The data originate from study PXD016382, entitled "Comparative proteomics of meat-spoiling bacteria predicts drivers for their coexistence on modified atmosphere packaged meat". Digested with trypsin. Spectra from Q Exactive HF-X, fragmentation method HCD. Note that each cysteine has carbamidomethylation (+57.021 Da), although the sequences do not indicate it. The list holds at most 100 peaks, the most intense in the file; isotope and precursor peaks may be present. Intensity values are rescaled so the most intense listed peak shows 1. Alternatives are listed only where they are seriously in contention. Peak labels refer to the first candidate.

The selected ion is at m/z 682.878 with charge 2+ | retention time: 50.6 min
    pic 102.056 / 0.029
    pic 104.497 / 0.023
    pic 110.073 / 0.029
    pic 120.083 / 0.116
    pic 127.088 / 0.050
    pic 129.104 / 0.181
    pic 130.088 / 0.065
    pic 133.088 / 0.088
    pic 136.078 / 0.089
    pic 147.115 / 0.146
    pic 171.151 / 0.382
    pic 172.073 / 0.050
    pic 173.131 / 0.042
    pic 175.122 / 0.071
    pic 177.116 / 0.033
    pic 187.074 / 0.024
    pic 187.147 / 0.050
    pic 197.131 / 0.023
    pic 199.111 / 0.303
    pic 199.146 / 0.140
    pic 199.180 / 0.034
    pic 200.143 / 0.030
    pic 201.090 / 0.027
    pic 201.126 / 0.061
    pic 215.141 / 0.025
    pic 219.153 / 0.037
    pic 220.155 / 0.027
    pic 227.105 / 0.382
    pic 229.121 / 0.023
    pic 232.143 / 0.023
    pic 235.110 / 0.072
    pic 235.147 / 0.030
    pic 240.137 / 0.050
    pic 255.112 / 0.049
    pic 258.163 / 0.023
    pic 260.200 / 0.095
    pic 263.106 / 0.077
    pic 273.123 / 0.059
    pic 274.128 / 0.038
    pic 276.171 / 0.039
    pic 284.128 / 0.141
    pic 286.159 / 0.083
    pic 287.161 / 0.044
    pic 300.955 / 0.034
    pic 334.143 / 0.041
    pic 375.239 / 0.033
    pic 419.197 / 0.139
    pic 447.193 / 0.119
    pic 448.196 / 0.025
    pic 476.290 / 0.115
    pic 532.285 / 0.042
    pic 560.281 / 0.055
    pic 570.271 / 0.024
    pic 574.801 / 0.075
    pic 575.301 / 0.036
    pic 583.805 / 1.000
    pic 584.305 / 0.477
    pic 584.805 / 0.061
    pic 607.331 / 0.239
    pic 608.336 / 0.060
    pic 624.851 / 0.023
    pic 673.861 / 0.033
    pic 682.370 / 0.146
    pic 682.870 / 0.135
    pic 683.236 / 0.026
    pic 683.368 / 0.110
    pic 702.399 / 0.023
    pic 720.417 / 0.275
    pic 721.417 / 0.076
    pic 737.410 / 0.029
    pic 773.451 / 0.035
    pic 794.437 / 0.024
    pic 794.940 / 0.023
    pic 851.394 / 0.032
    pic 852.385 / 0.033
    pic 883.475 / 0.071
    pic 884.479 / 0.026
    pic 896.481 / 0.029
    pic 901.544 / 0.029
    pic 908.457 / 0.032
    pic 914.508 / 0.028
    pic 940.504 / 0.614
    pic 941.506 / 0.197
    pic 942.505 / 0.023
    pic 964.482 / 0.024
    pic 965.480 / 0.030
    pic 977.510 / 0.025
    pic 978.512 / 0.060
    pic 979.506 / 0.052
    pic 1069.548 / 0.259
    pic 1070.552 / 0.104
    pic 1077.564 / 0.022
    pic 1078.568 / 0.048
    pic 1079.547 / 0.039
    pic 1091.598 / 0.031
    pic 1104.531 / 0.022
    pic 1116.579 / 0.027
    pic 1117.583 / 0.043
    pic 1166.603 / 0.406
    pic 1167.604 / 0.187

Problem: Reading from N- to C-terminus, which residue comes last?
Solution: Arginine (R).

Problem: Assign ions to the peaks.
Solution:
mz,ion
102.056,E immonium
136.078,Y immonium
171.151,a2
173.131,int. TV-CO
175.122,y1
187.074,int. EG
197.131,int. VP
199.111,int. PE-CO
199.146,b2
201.126,int. TV
227.105,int. PE
276.171,y2
284.128,int. PEG
375.239,y3
447.193,int. PEGY
448.196,int. PEGY iso1
476.290,y4
560.281,int. PEGYL
574.801,y10-H2O++
575.301,y10-H2O++ iso1
583.805,y10++
584.305,y10++ iso1
584.805,y10++ iso2
607.331,y5
608.336,y5 iso1
682.870,precursor++
683.368,precursor++ iso1
702.399,y6-H2O
720.417,y6
721.417,y6 iso1
883.475,y7
884.479,y7 iso1
940.504,y8
941.506,y8 iso1
942.505,y8 iso2
1069.548,y9
1070.552,y9 iso1
1166.603,y10
1167.604,y10 iso1

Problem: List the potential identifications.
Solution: VVPEGYLMTVTR
Chance of being right: 99%
Other contenders: none

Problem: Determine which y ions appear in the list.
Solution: y1, y2, y3, y4, y5, y6, y7, y8, y9 and y10.

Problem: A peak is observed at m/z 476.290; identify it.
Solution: m/z 476.290 represents y4, namely the last 4 residues (TVTR), charge 1+.